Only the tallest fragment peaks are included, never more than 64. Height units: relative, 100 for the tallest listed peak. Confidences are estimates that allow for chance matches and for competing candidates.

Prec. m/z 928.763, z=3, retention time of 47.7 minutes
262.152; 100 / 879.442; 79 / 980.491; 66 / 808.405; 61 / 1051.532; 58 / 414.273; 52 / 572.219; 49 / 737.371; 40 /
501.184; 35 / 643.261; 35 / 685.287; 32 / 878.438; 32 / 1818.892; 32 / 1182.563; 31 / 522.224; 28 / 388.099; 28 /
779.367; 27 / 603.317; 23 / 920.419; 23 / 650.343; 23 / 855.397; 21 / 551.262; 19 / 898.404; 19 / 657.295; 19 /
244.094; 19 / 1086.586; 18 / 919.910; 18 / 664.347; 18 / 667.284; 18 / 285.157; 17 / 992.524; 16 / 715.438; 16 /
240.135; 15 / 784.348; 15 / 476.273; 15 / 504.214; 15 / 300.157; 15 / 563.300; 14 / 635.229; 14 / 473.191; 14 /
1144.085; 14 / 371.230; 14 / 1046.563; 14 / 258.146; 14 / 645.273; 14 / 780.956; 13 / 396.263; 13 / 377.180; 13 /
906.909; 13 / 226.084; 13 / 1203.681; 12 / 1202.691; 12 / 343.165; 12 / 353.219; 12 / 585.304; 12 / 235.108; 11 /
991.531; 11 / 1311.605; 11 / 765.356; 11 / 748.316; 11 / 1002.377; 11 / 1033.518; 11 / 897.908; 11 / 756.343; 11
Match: EKLC[+47.9847]YVALDFENEMATAASSSSLEK [90%]
Mods: trioxidation on C4
Formula: C117H186N28O46S2
Bonds covered: 16 of 24
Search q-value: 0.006
Measured neutral mass: 2783.267 Da
Order not fixed by the main ion series: E1-K2, L8-N12, S22-K25
Peak labels:
  226.084 EN-H2O internal
  240.135 b2-H2O
  244.094 EN internal
  258.146 b2
  300.157 ALD internal
  353.219 b3-H2O
  371.230 b3
  476.273 y4
  504.214 b4-H2O
  522.224 b4
  563.300 y5
  650.343 y6
  657.295 a5
  667.284 b5-H2O
  685.287 b5
  737.371 y7
  784.348 b6
  808.405 y8
  855.397 b7
  879.442 y9
  980.491 y10
  1033.518 y11-H2O
  1051.532 y11
  1182.563 y12
  1311.605 y13

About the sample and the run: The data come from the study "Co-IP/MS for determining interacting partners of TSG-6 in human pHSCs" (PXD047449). Taxonomy: Homo sapiens. Recorded for this sample: material: primary hepatic stellate cells; treatment: vehicle (PBS); time: 2 h; extract: anti-His tag co-immunoprecipitation. The proteins underwent trypsin digestion. Acquisition: HCD on Orbitrap Fusion.